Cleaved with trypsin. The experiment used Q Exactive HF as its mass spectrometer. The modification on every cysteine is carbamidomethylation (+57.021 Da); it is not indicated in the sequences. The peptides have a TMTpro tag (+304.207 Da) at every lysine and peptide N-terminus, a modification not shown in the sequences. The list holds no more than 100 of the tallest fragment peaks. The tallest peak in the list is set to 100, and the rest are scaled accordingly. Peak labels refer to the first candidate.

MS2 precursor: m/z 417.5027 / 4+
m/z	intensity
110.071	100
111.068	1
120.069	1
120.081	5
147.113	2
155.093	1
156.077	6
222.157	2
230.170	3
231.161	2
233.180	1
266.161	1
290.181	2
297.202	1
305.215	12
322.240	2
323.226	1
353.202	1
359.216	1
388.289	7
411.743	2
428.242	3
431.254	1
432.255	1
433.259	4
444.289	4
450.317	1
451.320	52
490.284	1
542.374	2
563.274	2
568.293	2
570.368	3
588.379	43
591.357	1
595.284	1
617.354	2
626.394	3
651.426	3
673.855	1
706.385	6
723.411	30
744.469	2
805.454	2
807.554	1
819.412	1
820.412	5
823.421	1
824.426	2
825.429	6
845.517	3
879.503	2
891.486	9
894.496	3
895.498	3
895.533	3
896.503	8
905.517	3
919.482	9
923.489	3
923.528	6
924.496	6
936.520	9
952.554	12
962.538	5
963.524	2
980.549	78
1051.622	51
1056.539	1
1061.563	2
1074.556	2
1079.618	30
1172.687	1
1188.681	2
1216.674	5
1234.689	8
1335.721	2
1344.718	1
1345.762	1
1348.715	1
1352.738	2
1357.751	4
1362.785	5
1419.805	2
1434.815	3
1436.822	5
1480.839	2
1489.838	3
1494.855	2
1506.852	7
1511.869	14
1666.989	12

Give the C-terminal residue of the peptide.
Lysine, symbol K.

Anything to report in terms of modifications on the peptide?
None.

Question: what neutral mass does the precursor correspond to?
In daltons, 1665.982, from (m/z − 1.00728) × 4.

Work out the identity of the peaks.
y1 at 451.320; y2 at 588.379; y4 at 744.469; y5 at 845.517; b1^2 at 231.161; b3 at 723.411; b4^2 at 411.743; b5 at 923.528; b6 at 980.549; b7 at 1079.618; b8 at 1216.674; y2-H2O at 570.368; b2-NH3 at 591.357; b3-NH3 at 706.385; b3-H2O^2 at 353.202; b4-NH3 at 805.454; b5-H2O at 905.517; b6-H2O at 962.538; b6-NH3 at 963.524; a5 at 895.533; a6 at 952.554; a7 at 1051.622; a8 at 1188.681; precursor at 1666.989; immonium H at 110.071; immonium F at 120.081; intact tag at 305.215

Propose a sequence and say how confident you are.
RFDVTGVHK (near certain)

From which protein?
Tectonin beta-propeller repeat containing 2 (Tecpr2, A0ABK0LI88), residues 183 to 191.